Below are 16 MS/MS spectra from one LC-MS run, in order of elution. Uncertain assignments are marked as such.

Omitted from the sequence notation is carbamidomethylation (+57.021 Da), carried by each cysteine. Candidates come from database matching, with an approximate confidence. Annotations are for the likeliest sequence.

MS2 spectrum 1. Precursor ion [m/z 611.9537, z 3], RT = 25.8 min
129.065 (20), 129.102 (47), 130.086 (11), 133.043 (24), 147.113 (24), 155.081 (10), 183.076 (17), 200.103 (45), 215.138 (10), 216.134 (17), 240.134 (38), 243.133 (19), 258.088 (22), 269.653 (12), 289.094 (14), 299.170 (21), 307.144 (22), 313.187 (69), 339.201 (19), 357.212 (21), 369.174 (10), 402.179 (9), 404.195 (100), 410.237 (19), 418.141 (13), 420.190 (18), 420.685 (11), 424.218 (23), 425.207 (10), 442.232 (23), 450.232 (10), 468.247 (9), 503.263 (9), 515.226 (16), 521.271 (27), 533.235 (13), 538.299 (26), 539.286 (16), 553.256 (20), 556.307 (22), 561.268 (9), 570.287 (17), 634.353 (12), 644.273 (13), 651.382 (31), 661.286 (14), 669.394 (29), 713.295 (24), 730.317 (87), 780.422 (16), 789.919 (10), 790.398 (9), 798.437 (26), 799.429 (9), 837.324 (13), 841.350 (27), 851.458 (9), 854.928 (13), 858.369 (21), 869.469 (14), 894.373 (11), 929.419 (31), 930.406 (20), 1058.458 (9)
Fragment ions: 147.113 (y1 +K); 307.144 (y2 +C); 420.190 (y3 +P(+15.99)); 837.324 (y6 +CQE); 357.212 (b3 +EKV); 556.307 (b5 +AQ); 669.394 (b6 +L); 798.437 (b7 +E); 869.469 (b8 +A); 129.102 (y1-H2O); 130.086 (y1-NH3); 402.179 (y3-H2O); 730.317 (y12-H2O++); 240.134 (b2-H2O); 339.201 (b3-H2O); 410.237 (b4-H2O); 538.299 (b5-H2O); 539.286 (b5-NH3); 269.653 (b5-H2O++); 651.382 (b6-H2O); 780.422 (b7-H2O); 851.458 (b8-H2O); 299.170 (int VAQ); 313.187 (int AQL); 418.141 (int CQE); 442.232 (int AQLE); 133.043 (Imm-C(cam))
Peptide call: EKVAQLEAQCQEP(+15.99)CK (25%)

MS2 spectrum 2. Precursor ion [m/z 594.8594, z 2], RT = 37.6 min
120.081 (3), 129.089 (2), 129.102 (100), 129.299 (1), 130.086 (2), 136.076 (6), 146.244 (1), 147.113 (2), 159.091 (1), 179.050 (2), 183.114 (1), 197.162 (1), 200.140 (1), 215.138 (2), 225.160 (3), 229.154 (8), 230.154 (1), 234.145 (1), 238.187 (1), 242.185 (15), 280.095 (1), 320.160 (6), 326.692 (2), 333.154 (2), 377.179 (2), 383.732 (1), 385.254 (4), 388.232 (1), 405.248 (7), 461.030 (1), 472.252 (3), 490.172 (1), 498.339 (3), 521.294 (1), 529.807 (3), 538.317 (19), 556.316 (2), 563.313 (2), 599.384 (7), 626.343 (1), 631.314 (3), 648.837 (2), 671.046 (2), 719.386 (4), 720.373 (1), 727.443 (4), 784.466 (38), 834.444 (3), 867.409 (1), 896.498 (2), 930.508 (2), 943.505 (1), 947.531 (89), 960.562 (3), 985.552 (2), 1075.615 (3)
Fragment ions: 229.154 (y2 +PI); 385.254 (y3 +R); 498.339 (y4 +I); 599.384 (y5 +T); 727.443 (y6 +Q); 784.466 (y7 +G); 947.531 (y8 +Y); 1075.615 (y9 +K); 538.317 (y9++); 242.185 (b2 +LK); 405.248 (b3 +Y); 960.562 (b8); 383.732 (y7-H2O++); 930.508 (y8-NH3); 529.807 (y9-NH3++); 225.160 (b2-NH3); 215.138 (int TI); 136.076 (Imm-Y)
Peptide call: LKYGQTIRPI (99%)
Order taken from the database: P9-I10

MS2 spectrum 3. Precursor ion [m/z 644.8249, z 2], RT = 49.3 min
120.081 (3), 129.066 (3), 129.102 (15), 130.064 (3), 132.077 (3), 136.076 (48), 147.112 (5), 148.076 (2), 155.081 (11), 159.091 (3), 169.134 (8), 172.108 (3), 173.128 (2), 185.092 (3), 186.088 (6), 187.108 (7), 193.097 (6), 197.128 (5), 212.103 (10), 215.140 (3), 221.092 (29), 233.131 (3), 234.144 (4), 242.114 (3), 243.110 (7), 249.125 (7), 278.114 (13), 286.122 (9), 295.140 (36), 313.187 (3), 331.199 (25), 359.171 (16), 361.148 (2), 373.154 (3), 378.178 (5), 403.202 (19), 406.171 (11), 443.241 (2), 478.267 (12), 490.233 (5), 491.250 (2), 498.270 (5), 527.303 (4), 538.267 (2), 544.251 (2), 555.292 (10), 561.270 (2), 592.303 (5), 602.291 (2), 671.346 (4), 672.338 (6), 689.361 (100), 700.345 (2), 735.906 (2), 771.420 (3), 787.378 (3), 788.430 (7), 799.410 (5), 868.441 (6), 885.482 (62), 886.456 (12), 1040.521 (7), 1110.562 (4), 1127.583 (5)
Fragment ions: 249.125 (y2 +MV); 403.202 (y4 +PG); 490.233 (y5 +S); 799.410 (b8); 886.456 (b9 +S); 1040.521 (b11 +PG); 868.441 (b9-H2O); 771.420 (a8)
Peptide call: VKCSGPGLSPGMV (55%)

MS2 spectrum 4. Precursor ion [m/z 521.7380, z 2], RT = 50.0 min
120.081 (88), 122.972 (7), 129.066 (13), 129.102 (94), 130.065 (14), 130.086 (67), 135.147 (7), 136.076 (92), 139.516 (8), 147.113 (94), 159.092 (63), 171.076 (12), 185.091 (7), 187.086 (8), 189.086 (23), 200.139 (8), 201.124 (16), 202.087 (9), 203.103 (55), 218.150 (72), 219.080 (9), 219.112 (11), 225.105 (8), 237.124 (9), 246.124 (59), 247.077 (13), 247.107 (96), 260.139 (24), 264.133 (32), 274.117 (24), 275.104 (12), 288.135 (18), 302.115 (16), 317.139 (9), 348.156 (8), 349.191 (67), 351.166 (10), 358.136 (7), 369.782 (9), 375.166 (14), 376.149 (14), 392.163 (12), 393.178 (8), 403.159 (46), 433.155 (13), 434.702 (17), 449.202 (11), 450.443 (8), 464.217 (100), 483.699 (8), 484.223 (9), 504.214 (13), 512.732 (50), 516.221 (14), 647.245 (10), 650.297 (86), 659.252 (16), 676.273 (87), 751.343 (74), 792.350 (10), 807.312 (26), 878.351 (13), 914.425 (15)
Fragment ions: 147.113 (y1 +K); 218.150 (y2 +A); 349.191 (y3 +M); 464.217 (y4 +D); 650.297 (y5 +W); 751.343 (y6 +T); 393.178 (b3 +QYT); 129.102 (y1-H2O); 130.086 (y1-NH3); 200.139 (y2-H2O); 201.124 (y2-NH3); 317.139 (y5-NH3++); 449.202 (y7-NH3++); 274.117 (b2-H2O); 275.104 (b2-NH3); 375.166 (b3-H2O); 376.149 (b3-NH3); 676.273 (b5-H2O); 807.312 (b6-H2O); 878.351 (b7-H2O); 264.133 (a2); 512.732 (precursor-H2O++); 219.080 (int DM-CO); 247.077 (int DM); 260.139 (int TW-CO); 288.135 (int TW); 302.115 (int WD); 403.159 (int TWD); 433.155 (int WDM); 136.076 (Imm-Y); 159.092 (Imm-W)
Peptide call: QYTWDMAK (99%)
Order taken from the database: Q1-Y2

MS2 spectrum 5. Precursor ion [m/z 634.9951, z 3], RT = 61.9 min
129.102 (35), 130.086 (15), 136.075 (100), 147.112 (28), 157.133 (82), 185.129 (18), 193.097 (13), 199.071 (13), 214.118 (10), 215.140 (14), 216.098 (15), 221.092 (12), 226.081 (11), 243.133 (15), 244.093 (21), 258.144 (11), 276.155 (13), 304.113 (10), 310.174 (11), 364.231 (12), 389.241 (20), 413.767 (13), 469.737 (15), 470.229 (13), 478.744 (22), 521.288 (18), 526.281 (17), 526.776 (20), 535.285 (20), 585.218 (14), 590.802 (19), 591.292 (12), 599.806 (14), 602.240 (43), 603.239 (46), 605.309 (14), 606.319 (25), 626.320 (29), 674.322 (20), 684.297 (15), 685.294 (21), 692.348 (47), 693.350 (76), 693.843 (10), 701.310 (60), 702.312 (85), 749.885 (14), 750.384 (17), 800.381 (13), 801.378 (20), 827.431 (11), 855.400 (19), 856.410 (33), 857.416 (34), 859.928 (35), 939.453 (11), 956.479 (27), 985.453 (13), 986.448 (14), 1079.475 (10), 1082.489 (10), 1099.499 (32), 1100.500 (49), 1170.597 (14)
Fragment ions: 147.112 (y1 +K); 310.174 (y2 +Y); 1170.597 (y9); 693.350 (y11++ +NT); 749.885 (y12++ +L); 859.928 (y14++ +GY); 185.129 (b2 +AI); 129.102 (y1-H2O); 130.086 (y1-NH3); 157.133 (a2); 136.075 (Imm-Y); 750.384 (y12++ M+1)
Peptide call: AIGYLNTGYQRQLN(+0.98)YK (35%); AIGYLNTGYQRQ(+0.98)LNYK (25%); AIGYLNTGYQ(+0.98)RQLNYK (20%)

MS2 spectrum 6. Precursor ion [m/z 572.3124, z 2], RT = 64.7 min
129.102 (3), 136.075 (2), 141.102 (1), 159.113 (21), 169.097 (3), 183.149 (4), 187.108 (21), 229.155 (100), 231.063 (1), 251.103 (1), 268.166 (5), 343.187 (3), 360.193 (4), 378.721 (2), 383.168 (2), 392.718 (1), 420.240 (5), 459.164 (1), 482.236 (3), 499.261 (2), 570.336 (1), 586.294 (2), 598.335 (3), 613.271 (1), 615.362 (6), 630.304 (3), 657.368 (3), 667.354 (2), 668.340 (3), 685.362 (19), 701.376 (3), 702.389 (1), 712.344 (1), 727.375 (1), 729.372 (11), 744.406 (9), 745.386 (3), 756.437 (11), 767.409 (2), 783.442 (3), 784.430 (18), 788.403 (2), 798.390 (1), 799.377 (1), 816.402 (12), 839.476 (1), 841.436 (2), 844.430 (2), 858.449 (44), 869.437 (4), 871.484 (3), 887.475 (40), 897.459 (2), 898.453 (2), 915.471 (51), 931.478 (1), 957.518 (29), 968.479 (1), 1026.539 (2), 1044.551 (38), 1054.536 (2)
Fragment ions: 229.155 (y2 +PI); 360.193 (y3 +M); 615.362 (y5 +RV); 744.406 (y6 +E); 858.449 (y7 +N); 957.518 (y8 +V); 1044.551 (y9 +S); 187.108 (b2 +VS); 685.362 (b6); 343.187 (b6++); 784.430 (b7 +V); 392.718 (b7++); 915.471 (b8 +M); 598.335 (y5-NH3); 727.375 (y6-NH3); 1026.539 (y9-H2O); 169.097 (b2-H2O); 268.166 (b3-H2O); 667.354 (b6-H2O); 668.340 (b6-NH3); 767.409 (b7-NH3); 897.459 (b8-H2O); 898.453 (b8-NH3); 159.113 (a2); 657.368 (a6); 756.437 (a7); 887.475 (a8); 499.261 (int VNER)
Peptide call: VSVNERVMPI (99%)
Order taken from the database: P9-I10

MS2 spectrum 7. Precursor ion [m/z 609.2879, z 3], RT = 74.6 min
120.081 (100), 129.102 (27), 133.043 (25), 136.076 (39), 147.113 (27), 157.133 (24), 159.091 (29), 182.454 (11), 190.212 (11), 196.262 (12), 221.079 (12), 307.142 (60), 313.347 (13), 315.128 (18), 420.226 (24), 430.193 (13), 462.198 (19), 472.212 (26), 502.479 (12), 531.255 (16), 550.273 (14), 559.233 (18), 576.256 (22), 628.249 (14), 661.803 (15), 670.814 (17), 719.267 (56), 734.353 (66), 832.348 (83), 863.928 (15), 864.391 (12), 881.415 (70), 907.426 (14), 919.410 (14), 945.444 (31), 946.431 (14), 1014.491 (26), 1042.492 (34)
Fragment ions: 147.113 (y1 +K); 307.142 (y2 +C); 420.226 (y3 +I); 734.353 (y6 +GQE); 881.415 (y7 +F); 430.193 (b4); 559.233 (b5 +E); 719.267 (b6 +C); 832.348 (b7 +L); 945.444 (b8 +L); 129.102 (y1-H2O); 531.255 (y4-H2O); 864.391 (y7-NH3); 315.128 (int GQE); 462.198 (int FGQE); 120.081 (Imm-F); 133.043 (Imm-C(cam))
Peptide call: KDADECLLFGQEICK (99%)
Order taken from the database: K1-D4, G10-E12

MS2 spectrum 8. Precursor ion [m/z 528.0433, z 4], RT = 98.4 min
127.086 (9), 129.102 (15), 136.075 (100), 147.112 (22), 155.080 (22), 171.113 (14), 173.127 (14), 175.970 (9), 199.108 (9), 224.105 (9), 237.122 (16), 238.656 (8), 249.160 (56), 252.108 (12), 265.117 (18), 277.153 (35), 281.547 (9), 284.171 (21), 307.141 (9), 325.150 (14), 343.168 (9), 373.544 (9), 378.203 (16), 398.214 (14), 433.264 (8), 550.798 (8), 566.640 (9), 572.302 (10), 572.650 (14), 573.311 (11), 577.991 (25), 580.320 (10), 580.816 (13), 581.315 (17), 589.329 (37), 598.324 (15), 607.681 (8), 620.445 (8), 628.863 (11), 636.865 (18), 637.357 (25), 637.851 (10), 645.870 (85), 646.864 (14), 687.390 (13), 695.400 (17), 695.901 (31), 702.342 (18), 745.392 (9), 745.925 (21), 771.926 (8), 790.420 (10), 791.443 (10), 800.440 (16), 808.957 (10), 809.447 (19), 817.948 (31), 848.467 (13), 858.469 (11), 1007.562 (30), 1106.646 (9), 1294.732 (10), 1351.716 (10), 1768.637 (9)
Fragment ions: 147.112 (y1 +K); 284.171 (y2 +H); 398.214 (y3 +N); 598.324 (y5 +TV); 745.392 (y6 +F); 858.469 (y7 +I); 589.329 (y9++ +YR); 645.870 (y10++ +L); 695.400 (y11++ +V); 745.925 (y12++ +T); 817.948 (y14++ +GS); 577.991 (y15+++ +P); 277.153 (b2 +IY); 378.203 (b3 +T); 129.102 (y1-H2O); 580.320 (y5-H2O); 581.315 (y5-NH3); 580.816 (y9-NH3++); 636.865 (y10-H2O++); 637.357 (y10-NH3++); 808.957 (y14-H2O++); 809.447 (y14-NH3++); 702.342 (b7-H2O); 249.160 (a2); 127.086 (int PG-CO); 155.080 (int PG); 171.113 (int TP-CO); 199.108 (int TP); 237.122 (int YT-CO); 252.108 (int NH); 265.117 (int YT); 136.075 (Imm-Y)
Peptide call: IYTPGSTVLYRIFTVNHK (99%)
Order taken from the database: I1-Y2, G5-S6, Y10-R11, T14-V15

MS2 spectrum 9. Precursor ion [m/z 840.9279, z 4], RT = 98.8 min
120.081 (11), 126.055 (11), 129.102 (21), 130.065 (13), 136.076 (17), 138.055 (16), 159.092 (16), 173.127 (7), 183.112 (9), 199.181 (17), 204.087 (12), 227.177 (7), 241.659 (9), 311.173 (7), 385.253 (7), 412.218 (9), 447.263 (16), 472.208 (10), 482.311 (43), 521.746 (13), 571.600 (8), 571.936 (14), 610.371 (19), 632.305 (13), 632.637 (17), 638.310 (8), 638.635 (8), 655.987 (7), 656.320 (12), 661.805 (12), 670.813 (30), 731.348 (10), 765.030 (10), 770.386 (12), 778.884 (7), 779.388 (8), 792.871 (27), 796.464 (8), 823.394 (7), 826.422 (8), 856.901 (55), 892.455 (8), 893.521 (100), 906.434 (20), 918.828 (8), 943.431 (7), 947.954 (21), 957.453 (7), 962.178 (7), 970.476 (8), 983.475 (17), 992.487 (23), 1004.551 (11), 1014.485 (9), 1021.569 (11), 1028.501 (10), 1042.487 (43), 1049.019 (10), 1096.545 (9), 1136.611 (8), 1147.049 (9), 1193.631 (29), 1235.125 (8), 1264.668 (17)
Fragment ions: 385.253 (y3 +PLR); 482.311 (y4 +P); 241.659 (y4++); 610.371 (y5 +Q); 796.464 (y7 +SV); 893.521 (y8 +P); 447.263 (y8++); 1021.569 (y9 +Q); 1136.611 (y10 +D); 1193.631 (y11 +G); 1264.668 (y12 +A); 943.431 (b8); 472.208 (b8++); 1042.487 (b9 +V); 521.746 (b9++); 670.813 (b12++ +PNS); 792.871 (b14++ +PF); 856.901 (b15++ +Q); 571.600 (b15+++); 906.434 (b16++ +V); 638.310 (b17+++ +T); 992.487 (b18++ +A); 1049.019 (b19++ +L); 823.394 (b23+++); 1004.551 (y9-NH3); 661.805 (b12-H2O++); 947.954 (b17-H2O++); 983.475 (b18-H2O++); 311.173 (int VPN); 412.218 (int QPSV); 120.081 (Imm-F); 571.936 (b15+++ M+1)
Peptide call: CVRFGGEHVPNSPFQVTALAGDQPSVQPPLR (99%)
Order taken from the database: C1-H8, P10-S12, P13-F14, S25-V26, P29-R31

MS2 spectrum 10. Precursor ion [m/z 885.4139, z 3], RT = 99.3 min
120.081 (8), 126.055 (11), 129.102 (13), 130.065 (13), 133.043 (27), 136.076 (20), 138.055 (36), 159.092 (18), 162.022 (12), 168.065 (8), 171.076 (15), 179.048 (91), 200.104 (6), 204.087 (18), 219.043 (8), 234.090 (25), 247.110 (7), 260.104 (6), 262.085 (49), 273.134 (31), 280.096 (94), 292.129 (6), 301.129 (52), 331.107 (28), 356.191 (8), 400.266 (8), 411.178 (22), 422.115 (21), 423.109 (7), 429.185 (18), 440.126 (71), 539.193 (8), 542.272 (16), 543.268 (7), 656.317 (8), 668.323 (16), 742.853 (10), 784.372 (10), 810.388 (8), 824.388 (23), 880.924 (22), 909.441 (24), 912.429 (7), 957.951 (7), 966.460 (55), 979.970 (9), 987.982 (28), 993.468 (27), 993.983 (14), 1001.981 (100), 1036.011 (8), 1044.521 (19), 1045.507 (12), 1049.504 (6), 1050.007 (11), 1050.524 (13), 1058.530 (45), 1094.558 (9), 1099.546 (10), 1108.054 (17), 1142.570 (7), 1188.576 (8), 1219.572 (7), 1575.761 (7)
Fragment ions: 179.048 (y1 +C); 280.096 (y2 +T); 440.126 (y3 +C); 539.193 (y4 +V); 301.129 (b2 +HY); 429.185 (b3 +Q); 542.272 (b4 +I); 656.317 (b5 +N); 784.372 (b6 +Q); 912.429 (b7 +Q); 742.853 (b11++); 824.388 (b12++ +Y); 880.924 (b13++ +L); 909.441 (b14++ +G); 966.460 (b15++ +N); 1001.981 (b16++ +A); 1058.530 (b17++ +L); 1108.054 (b18++ +V); 262.085 (y2-H2O); 422.115 (y3-H2O); 411.178 (b3-H2O); 957.951 (b15-NH3++); 993.468 (b16-NH3++); 1049.504 (b17-H2O++); 1050.007 (b17-NH3++); 1099.546 (b18-NH3++); 273.134 (a2); 260.104 (int VC); 292.129 (int YQ); 356.191 (int QIN); 133.043 (Imm-C(cam)); 136.076 (Imm-Y); 159.092 (Imm-W)
Peptide call: HYQINQQWERTYLGNALVCTC (99%)
Order taken from the database: H1-Y2, W8-T11

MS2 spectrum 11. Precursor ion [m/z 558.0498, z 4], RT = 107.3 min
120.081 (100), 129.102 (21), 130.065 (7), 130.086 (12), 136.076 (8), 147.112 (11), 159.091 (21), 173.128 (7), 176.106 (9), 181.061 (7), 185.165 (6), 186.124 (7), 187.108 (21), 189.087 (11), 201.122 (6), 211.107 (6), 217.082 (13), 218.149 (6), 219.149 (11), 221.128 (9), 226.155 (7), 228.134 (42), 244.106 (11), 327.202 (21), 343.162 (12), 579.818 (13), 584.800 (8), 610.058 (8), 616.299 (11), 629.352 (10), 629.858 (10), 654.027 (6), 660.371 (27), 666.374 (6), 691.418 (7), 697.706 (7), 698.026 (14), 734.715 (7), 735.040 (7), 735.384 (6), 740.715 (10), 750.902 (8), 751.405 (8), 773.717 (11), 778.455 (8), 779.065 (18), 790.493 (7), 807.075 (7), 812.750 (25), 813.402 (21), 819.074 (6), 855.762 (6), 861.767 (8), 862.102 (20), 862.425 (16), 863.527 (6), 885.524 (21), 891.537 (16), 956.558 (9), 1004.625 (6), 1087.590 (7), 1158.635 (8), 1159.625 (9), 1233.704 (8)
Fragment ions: 147.112 (y1 +K); 660.371 (y6); 885.524 (y8 +PK); 956.558 (y9 +A); 1087.590 (y10 +M); 1158.635 (y11 +A); 579.818 (y11++); 629.352 (y12++ +V); 750.902 (y14++ +GW); 217.082 (b2 +SE); 616.299 (b6); 129.102 (y1-H2O); 130.086 (y1-NH3); 189.087 (a2); 136.076 (Imm-Y); 159.091 (Imm-W); 629.858 (y12++ M+1); 751.405 (y14++ M+1)
Peptide call: SESIQALGWVAMAPKPGPYVK (99%)
Order taken from the database: S1-E2, S3-A6, G8-W9, P14-K15, P16-V20

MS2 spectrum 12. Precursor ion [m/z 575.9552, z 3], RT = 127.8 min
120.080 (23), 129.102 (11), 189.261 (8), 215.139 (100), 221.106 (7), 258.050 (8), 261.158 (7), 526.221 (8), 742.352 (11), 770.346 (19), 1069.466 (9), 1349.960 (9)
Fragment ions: 215.139 (y2 +PV); 770.346 (b6); 1069.466 (b9 +PDS); 526.221 (b9-H2O++); 742.352 (a6); 120.080 (Imm-F)
Peptide call: FNEEHIPDSPFVVPV (60%)

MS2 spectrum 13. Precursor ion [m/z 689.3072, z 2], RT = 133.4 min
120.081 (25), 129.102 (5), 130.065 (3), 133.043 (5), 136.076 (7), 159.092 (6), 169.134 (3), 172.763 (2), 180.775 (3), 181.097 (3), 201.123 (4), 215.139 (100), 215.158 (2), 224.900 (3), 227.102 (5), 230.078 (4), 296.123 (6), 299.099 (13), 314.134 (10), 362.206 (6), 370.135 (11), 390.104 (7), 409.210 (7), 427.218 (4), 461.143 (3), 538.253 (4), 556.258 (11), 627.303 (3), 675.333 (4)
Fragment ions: 215.139 (y2 +PV); 362.206 (y3 +F); 230.078 (b2 +DN); 390.104 (b3 +C); 461.143 (b4 +A); 201.123 (int SI); 227.102 (int PE); 296.123 (int PES-H2O); 314.134 (int PES); 427.218 (int PESI); 556.258 (int PESIE); 120.081 (Imm-F); 133.043 (Imm-C(cam))
Peptide call: DNCAPESIEFPV (60%)

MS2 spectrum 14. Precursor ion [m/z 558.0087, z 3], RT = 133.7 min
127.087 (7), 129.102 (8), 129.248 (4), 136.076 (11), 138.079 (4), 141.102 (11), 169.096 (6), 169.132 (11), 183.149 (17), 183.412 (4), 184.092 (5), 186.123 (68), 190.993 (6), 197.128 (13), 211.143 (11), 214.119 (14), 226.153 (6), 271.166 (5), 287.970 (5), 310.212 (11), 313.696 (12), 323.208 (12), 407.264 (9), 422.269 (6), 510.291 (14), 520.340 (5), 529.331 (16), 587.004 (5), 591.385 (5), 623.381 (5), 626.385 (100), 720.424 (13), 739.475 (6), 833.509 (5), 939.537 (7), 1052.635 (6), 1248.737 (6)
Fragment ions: 529.331 (y5); 626.385 (y6 +P); 313.696 (y6++); 739.475 (y7 +L); 939.537 (y9 +AE); 1052.635 (y10 +I); 1248.737 (y12 +PV); 214.119 (b2 +NV); 186.123 (a2); 169.132 (int VP-CO); 183.149 (int PL-CO); 197.128 (int VP); 211.143 (int PL); 226.153 (int PK); 310.212 (int VPL); 323.208 (int PPK); 407.264 (int VPLP); 510.291 (int PVIAE); 591.385 (int PLPVIA)
Peptide call: NVPLPVIAELPPKVSV (90%)
Order taken from the database: N1-V2, P3-L4, P5-V6, A8-E9, P12-V16

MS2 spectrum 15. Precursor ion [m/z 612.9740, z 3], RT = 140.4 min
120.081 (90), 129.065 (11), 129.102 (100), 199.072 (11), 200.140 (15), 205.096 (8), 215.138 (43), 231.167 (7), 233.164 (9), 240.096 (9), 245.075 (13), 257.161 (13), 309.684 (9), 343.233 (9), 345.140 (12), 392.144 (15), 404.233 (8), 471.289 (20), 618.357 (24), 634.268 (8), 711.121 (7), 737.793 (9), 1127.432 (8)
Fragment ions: 215.138 (y2 +PV); 343.233 (y3 +K); 471.289 (y5 +GA); 618.357 (y6 +F); 309.684 (y6++); 245.075 (b2 +ED); 392.144 (b3 +F); 634.268 (b5 +LE); 129.065 (int GA); 200.140 (int AK); 205.096 (int FG); 257.161 (int GAK); 345.140 (int EQS); 120.081 (Imm-F)
Peptide call: EDFLEQSEQLFGAKPV (90%)
Order taken from the database: E1-D2, L4-E5, Q6-L10, G12-A13, P15-V16

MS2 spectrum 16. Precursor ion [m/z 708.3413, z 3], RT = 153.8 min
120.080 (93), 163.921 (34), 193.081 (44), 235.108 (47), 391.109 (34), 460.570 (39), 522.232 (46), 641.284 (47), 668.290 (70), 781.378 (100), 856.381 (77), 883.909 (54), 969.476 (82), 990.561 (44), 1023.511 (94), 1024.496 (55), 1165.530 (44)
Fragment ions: 193.081 (y2 +SS); 668.290 (y6); 781.378 (y7 +L); 1023.511 (y9 +EI); 641.284 (b6); 856.381 (b8 +TN); 969.476 (b9 +I); 522.232 (b5-H2O); 883.909 (b16-NH3++); 235.108 (int FS); 120.080 (Imm-F)
Peptide call: DSHSLTTNIMEILRGDFSS (90%)
Order taken from the database: D1-T6, T7-N8, E11-I12, R14-F17

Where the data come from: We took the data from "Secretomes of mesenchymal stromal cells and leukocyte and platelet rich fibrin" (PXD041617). The sample material stems from Homo sapiens. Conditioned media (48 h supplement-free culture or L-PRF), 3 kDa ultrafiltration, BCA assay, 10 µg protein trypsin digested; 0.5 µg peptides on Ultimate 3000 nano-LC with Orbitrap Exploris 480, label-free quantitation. Proteolysis was carried out with trypsin. The peptide ions were fragmented by HCD.